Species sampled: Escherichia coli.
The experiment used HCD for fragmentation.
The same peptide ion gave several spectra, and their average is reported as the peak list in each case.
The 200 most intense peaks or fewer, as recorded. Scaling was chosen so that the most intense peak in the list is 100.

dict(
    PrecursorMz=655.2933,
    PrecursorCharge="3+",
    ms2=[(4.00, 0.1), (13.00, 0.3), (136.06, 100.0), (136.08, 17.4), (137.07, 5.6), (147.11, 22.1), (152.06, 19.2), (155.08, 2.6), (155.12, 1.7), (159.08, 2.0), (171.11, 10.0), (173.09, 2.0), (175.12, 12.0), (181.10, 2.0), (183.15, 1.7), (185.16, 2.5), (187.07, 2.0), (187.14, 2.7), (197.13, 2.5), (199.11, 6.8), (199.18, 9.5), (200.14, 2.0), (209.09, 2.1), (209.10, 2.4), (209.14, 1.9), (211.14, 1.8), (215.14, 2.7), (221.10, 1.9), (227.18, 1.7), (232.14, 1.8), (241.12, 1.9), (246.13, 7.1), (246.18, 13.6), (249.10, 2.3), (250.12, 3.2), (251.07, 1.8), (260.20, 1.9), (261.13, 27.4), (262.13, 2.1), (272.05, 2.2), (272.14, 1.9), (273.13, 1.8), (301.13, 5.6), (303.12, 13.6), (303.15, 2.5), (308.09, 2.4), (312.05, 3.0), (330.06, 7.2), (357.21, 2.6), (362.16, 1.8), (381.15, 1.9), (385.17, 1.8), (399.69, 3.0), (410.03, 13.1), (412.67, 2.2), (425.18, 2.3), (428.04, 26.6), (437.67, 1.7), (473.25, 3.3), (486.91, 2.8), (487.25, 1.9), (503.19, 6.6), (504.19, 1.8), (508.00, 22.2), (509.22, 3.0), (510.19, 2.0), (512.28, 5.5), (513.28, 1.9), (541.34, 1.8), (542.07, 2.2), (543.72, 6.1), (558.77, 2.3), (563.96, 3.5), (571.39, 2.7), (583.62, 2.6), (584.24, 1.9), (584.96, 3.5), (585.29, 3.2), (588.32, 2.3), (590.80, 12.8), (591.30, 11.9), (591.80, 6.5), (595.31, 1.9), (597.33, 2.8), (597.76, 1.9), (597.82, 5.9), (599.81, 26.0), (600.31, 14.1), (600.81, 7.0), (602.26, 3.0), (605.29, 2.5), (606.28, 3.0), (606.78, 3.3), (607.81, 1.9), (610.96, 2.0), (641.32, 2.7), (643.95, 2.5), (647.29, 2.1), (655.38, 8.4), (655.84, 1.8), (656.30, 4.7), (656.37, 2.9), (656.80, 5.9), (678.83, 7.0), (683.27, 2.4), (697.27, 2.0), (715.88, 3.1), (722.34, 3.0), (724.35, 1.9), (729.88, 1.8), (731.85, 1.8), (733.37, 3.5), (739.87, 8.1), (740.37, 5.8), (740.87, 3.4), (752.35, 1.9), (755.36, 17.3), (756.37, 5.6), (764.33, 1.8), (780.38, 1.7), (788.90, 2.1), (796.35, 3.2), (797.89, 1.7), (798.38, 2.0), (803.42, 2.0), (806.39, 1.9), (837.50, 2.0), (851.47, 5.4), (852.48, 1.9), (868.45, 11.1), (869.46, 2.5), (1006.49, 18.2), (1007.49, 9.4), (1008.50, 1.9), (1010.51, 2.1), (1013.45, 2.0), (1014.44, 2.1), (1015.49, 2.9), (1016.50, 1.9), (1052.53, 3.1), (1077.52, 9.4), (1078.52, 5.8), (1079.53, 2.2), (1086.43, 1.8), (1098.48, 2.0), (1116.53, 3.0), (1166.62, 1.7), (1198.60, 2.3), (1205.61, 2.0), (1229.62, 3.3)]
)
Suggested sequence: MS(ph)AEHVLTM(ox)LNEHEVK, 90%
PTMs: phosphorylation on S2 and oxidation on M9
Explained intensity: 14%
Bonds covered: 11 of 15
Organism: Escherichia coli
Order taken from the database: M1-A3, H5-V6, H13-E14
Peak identities: {"147.11": "y1", "246.18": "y2", "512.28": "y4", "641.32": "y5", "755.36": "y6", "868.45": "y7", "1015.49": "y8", "1116.53": "y9", "558.77": "y9²⁺", "1229.62": "y10", "733.37": "y12²⁺", "797.89": "y13²⁺", "357.21": "y3-H2O", "1052.53": "y9-CH4SO", "788.90": "y13-H2O²⁺", "513.28": "y4 iso1", "756.37": "y6 iso1", "798.38": "y13²⁺ iso1", "869.46": "y7 iso1", "1016.50": "y8 iso1"}